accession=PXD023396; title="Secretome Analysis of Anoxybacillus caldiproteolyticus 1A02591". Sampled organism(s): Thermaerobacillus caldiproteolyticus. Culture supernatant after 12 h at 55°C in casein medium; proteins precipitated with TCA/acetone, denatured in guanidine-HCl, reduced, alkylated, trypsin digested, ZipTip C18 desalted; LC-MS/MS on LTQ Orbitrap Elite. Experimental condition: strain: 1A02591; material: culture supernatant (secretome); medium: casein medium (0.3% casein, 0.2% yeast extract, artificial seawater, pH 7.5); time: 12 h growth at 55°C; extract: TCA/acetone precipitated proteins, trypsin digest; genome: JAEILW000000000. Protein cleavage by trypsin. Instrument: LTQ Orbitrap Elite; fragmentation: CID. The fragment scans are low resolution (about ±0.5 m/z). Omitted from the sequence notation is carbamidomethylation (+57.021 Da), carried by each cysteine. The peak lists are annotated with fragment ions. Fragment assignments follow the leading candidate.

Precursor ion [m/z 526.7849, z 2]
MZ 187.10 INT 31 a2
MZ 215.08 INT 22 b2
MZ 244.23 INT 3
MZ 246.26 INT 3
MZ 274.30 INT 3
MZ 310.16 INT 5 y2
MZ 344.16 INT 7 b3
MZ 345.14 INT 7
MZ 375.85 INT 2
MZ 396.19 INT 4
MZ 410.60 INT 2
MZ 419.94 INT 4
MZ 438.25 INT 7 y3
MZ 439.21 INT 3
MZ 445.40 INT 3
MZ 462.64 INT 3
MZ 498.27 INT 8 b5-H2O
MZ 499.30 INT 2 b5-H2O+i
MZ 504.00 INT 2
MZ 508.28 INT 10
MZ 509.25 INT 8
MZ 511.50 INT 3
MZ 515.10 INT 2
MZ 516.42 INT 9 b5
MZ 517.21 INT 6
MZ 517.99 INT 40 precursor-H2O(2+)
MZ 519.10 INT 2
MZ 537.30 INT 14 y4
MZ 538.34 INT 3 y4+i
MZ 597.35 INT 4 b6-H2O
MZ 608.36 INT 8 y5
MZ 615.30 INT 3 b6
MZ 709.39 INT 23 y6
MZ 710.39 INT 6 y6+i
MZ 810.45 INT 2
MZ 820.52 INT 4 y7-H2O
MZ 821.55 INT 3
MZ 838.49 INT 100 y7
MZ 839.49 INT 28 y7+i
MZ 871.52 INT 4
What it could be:
  TIETAVQYK, secure
Modifications: none
Theoretical neutral mass: 1051.5550 Da
Precursor error: +0.3 ppm
Bond coverage: 6 of 8
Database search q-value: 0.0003
Protein: Thiol-disulfide isomerase/thioredoxin (HNR31_000601, A0A7W0BZ86)
Protein positions: 3-11
Taxon: Thermaerobacillus caldiproteolyticus
Order not fixed by the main ion series: T1-I2, Y8-K9